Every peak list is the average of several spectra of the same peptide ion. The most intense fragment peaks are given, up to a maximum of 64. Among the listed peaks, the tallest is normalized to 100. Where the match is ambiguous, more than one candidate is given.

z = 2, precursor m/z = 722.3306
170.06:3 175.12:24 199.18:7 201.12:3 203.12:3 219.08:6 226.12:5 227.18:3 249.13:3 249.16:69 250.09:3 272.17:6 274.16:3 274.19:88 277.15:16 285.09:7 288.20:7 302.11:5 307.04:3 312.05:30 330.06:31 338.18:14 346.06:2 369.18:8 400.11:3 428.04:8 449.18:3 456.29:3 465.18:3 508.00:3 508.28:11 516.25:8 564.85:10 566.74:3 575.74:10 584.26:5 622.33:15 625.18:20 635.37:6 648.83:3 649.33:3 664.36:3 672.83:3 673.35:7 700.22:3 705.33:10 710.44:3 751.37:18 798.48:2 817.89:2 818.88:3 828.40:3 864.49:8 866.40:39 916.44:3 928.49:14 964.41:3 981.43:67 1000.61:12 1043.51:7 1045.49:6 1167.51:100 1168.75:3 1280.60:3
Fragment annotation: y1+ +R 175.12; y2+ +Y 338.18; y4+ +GI 508.28; y5+ +N 622.33; y6+ +E 751.37; y7+ +D 866.40; y8+ +D 981.43; y9+ +W 1167.51; y9++ 584.26; b2+ +YL 277.15; y8-NH3+ 964.41; y9-NH3++ 575.74; a2+ 249.16; internal-WD 302.11
Sequences that fit:
1. YLWDDENGIYR: 99%
Molecular formula: C66H90N16O21; Theoretical neutral mass: 1442.6466 Da; Backbone bonds with an ion: 8 of 10; Source protein: Cytoplasmic trehalase (treF, P62601); Residues the ladder does not order: Y1-L2, G8-I9

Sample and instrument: Species: Escherichia coli. Fragmentation technique: HCD.